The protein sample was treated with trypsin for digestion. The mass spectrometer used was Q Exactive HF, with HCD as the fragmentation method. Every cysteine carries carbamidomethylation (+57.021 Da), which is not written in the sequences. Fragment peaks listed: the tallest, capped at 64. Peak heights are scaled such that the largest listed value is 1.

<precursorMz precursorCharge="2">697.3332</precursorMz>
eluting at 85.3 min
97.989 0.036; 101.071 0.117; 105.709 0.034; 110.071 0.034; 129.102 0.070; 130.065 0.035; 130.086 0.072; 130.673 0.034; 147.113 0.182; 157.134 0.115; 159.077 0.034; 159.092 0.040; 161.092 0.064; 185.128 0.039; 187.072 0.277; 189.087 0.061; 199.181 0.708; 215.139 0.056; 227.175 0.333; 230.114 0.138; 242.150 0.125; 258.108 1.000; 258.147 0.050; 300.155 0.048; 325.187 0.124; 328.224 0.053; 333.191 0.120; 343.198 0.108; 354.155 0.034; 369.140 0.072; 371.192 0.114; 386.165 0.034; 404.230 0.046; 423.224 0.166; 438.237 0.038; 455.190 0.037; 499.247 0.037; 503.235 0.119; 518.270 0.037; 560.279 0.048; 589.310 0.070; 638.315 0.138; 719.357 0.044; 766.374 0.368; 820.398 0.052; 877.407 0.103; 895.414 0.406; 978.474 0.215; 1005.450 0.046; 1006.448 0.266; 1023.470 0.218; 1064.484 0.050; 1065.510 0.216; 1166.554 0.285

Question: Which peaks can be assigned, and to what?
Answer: y1+ (147.113), y3+ (423.224), y5+ (638.315), y7+ (766.374), y8+ (895.414), y9+ (1023.470), b2+ (187.072), b3+ (258.108), b4+ (371.192), b5+ (499.247), y1-H2O+ (129.102), y1-NH3+ (130.086), y2-H2O+ (258.147), y8-H2O+ (877.407), y9-NH3+ (1006.448), y9-H2O++ (503.235), a2+ (159.077), a3+ (230.114), a4+ (343.198), internal AL-CO (157.134), internal AL (185.128), internal LQ (242.150), internal DAL (300.155), internal QEGA (386.165), imm(Q) (101.071)

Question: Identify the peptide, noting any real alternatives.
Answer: ADALQEGASQFEK
Confidence: 0.99
Could also be: none

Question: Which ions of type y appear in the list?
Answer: y1, y3, y5, y7, y8 and y9.